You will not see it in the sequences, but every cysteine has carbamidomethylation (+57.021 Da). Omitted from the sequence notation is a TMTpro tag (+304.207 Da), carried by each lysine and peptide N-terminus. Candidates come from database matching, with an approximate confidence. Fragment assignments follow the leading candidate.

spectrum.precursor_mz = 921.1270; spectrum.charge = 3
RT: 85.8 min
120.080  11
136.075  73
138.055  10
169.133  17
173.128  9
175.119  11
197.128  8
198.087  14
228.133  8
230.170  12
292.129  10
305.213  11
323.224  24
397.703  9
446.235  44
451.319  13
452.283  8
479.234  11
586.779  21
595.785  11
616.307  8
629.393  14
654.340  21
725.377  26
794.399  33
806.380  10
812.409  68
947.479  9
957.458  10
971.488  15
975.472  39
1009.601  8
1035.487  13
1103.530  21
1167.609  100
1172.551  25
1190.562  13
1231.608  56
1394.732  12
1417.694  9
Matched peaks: 175.119 (y1) | 446.235 (y4) | 806.380 (y7) | 1035.487 (y9) | 1231.608 (y11) | 616.307 (y11++) | 452.283 (b1) | 654.340 (b3) | 725.377 (b4) | 812.409 (b5) | 975.472 (b6) | 1103.530 (b7) | 1190.562 (b8) | 1417.694 (b10) | 971.488 (y9-CH4SO) | 1167.609 (y11-CH4SO) | 1394.732 (y13-CH4SO) | 794.399 (b5-H2O) | 957.458 (b6-H2O) | 1172.551 (b8-H2O) | 947.479 (a6) | 169.133 (PV-CO internal) | 197.128 (PV internal) | 228.133 (IN internal) | 292.129 (YQ internal) | 120.080 (imm F) | 136.075 (imm Y) | 305.213 (cleaved tag)
First choice: FSDASYQSINIPVTQNM[Oxidation]VPSSR 0.99
Calculated monoisotopic mass: 2760.3713 Da
Mass error: -4.4 ppm
Share of listed intensity explained: 82%
Cleavages seen: 13 of 21
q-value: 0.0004
Protein match: Complement C5 (C5, P01031)
Position in protein: 518-539
Taxon: Homo sapiens
Measured neutral mass: 2760.359 Da
Stretches of unproven order: S2-D3, I9-N10, P12-V13, T14-Q15, N16-V18, P19-S21

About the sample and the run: The biological source of the sample is Homo sapiens. Enzyme used for proteolysis: trypsin. The spectra come from Orbitrap Exploris 480, and fragmentation was by HCD.